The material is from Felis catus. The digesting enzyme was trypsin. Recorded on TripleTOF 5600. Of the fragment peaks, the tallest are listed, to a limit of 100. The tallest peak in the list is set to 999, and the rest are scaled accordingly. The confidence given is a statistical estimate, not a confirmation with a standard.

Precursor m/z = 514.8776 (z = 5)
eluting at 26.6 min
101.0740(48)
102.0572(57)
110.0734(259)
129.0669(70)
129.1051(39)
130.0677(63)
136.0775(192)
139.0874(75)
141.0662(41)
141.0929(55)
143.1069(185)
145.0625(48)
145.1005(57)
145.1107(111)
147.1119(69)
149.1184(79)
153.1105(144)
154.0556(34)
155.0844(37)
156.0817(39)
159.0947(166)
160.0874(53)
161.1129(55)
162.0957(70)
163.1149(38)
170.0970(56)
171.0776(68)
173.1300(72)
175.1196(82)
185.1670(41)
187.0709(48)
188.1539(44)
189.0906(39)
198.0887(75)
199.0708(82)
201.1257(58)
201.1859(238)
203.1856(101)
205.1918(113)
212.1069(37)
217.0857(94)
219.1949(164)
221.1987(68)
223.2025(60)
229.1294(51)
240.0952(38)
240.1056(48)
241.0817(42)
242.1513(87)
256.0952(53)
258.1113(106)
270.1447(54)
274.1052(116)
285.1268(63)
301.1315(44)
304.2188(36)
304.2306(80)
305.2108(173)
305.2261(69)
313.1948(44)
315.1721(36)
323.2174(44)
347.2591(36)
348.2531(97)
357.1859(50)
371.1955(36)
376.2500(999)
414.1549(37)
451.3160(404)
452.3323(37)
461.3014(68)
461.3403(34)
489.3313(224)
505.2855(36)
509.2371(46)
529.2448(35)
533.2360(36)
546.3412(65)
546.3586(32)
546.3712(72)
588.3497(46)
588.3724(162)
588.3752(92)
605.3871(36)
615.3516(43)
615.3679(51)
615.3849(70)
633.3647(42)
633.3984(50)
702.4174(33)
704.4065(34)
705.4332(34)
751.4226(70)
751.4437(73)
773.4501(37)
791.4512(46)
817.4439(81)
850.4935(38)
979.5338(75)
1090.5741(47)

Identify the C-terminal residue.
Lysine (K).

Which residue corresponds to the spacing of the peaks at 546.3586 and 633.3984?
The residue mass of serine (S) is 87.0320, which matches the gap of 87.0398.

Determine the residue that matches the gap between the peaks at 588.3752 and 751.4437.
That is a gap of 163.0685, so it matches tyrosine (Y) (residue mass 163.0633).

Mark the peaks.
451.3160 = y1, 588.3752 = y2, 751.4437 = y3, 850.4935 = y4, 979.5338 = y5, 376.2500 = b1, 489.3313 = b2, 546.3586 = b3, 633.3984 = b4, 791.4512 = b6, 1090.5741 = y6-NH3, 817.4439 = y12-NH3++, 615.3849 = b4-H2O, 773.4501 = b6-H2O, 348.2531 = a1, 461.3403 = a2, 605.3871 = a4, 110.0734 = H immonium, 136.0775 = Y immonium, 305.2108 = tag ion

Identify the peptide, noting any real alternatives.
(+304.21)-AIGSASEGAQSSLQEVYHK(+304.21) 0.99

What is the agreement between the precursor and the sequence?
The m/z should be 514.8792 in theory, so the error is -3.2 ppm.

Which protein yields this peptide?
Proteasome subunit alpha type (PSMA5, A0ABI7ZSV0), residues 169 to 187.